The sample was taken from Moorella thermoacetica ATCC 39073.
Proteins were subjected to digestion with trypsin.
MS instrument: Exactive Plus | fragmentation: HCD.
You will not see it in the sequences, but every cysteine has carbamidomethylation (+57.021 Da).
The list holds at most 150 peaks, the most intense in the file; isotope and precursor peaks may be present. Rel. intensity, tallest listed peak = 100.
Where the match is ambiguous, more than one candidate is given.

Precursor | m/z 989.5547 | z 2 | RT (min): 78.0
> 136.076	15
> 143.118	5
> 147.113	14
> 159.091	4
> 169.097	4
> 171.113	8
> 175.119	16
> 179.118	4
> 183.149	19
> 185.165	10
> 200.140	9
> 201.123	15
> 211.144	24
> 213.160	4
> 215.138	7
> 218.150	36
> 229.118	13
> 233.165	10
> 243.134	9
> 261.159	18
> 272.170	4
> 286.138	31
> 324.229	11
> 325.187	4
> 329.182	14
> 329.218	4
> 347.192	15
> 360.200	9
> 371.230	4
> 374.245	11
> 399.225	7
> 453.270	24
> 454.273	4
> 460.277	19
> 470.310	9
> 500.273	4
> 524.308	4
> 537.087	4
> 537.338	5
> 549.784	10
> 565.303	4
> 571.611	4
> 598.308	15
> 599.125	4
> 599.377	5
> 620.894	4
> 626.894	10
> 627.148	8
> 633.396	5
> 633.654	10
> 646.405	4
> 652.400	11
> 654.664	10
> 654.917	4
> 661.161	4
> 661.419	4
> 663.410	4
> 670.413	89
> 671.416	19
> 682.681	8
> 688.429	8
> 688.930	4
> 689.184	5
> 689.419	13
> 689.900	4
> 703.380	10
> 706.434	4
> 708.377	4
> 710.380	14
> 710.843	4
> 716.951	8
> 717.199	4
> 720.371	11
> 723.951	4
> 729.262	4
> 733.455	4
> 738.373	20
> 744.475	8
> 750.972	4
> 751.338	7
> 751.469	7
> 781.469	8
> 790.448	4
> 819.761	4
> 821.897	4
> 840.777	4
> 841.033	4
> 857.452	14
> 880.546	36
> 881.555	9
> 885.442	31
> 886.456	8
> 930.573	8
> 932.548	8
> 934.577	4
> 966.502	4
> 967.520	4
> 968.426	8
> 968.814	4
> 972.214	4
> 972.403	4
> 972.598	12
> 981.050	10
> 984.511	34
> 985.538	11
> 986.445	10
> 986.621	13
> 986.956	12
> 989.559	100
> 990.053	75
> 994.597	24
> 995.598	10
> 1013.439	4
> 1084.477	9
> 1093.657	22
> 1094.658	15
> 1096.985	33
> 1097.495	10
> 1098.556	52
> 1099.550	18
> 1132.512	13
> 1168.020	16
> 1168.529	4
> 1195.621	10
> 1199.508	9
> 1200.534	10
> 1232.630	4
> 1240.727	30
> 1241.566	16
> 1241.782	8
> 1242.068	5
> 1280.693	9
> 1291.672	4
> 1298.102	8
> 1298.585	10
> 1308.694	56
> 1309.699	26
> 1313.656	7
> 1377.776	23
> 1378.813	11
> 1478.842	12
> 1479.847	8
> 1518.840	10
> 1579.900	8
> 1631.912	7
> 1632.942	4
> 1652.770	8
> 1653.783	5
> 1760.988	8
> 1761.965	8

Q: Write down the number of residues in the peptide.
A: 18 residues.

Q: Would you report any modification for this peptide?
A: None to report.

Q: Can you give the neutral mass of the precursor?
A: The calculation (m/z − 1.00728) × 2 returns 1977.095 Da.

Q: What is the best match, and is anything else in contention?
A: DLGLTTHFVNPLPLLEAK (confidence 0.99)

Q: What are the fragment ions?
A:
147.113 → y1
218.150 → y2
347.192 → y3
460.277 → y4
670.413 → y6
880.546 → y8
994.597 → y9
1093.657 → y10
1240.727 → y11
1377.776 → y12
1478.842 → y13
1579.900 → y14
790.448 → y14²⁺
229.118 → b2
286.138 → b3
399.225 → b4
500.273 → b5
738.373 → b7
885.442 → b8
984.511 → b9
1098.556 → b10
549.784 → b10²⁺
1195.621 → b11
598.308 → b11²⁺
1308.694 → b12
703.380 → b13²⁺
1518.840 → b14
1631.912 → b15
1760.988 → b16
200.140 → y2-H2O
329.182 → y3-H2O
652.400 → y6-H2O
720.371 → b7-H2O
966.502 → b9-H2O
1291.672 → b12-NH3
201.123 → a2
371.230 → a4
710.380 → a7
857.452 → a8
1280.693 → a12
981.050 → precursor-NH3²⁺
989.559 → precursor²⁺
143.118 → int. LG-CO
171.113 → int. LG
183.149 → int. PL-CO
211.144 → int. PL
215.138 → int. LT
243.134 → int. LE
324.229 → int. LPL
325.187 → int. NPL
453.270 → int. PLLE
524.308 → int. PLLEA
663.410 → int. PLPLLE
454.273 → int. PLLE+i
671.416 → y6+i
881.555 → y8+i
990.053 → precursor²⁺+i
995.598 → y9+i
1094.658 → y10+i
1099.550 → b10+i
1309.699 → b12+i
1479.847 → y13+i

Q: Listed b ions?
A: b2, b3, b4, b5, b7, b8, b9, b10, b11, b12, b13, b14, b15 and b16.

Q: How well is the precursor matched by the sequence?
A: Theoretical m/z = 989.5540, thus error = +0.7 ppm.

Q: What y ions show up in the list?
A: y1, y2, y3, y4, y6, y8, y9, y10, y11, y12, y13 and y14.

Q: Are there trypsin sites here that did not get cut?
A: None.